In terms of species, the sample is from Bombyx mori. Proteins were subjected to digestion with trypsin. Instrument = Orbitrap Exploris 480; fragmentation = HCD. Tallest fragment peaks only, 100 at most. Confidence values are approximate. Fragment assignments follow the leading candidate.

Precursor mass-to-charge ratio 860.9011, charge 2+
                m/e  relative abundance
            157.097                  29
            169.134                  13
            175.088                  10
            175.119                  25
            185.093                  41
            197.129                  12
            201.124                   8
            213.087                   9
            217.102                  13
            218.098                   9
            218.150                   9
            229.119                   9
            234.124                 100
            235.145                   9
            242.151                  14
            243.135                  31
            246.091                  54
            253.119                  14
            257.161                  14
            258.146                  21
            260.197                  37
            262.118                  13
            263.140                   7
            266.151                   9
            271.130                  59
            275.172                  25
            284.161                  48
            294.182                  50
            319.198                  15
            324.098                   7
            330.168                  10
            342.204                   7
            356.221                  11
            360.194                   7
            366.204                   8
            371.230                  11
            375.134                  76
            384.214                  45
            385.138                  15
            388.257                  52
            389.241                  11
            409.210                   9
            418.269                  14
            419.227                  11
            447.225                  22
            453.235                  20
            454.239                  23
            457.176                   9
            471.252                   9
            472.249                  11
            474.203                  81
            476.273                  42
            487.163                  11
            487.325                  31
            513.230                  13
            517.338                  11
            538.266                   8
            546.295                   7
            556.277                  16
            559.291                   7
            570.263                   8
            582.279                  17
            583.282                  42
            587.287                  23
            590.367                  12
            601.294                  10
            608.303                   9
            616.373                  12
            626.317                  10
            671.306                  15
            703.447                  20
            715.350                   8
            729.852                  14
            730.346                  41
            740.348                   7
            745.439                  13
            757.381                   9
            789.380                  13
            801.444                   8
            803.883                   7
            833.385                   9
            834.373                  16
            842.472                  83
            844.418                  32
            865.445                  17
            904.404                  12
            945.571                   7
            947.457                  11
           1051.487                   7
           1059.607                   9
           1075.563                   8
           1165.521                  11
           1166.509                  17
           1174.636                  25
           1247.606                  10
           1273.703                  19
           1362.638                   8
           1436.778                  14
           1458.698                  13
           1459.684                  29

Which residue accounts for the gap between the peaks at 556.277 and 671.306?
gap=115.029; residue=asparagine (N) with deamidation; residue mass=115.027

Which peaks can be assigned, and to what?
294.182 y2; 409.210 y3; 556.277 y4; 671.306 y5; 834.373 y6; 947.457 y7; 1075.563 y8; 1247.606 y10; 1362.638 y11; 1459.684 y12; 730.346 y12++; 803.883 y13++; 262.118 b2; 474.203 b4; 1165.521 b10; 538.266 y4-H2O; 587.287 y9-NH3++; 457.176 b4-NH3; 234.124 a2; 385.138 int(PDGD); 513.230 int(PDGDK); 626.317 int(PDGDKL)

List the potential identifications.
NFPDGDKLYN[+0.9840]FDFK
Estimated confidence: 99%
Also possible: none in contention

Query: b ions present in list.
b2, b4 and b10.

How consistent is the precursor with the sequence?
m/z calculated: 860.8963. Resulting error: +5.6 ppm.

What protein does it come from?
Apolipophorins (A0A8R2AHC4), residues 1627 to 1640 (shared; other genes: 2).

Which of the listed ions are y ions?
y2, y3, y4, y5, y6, y7, y8, y10, y11, y12 and y13.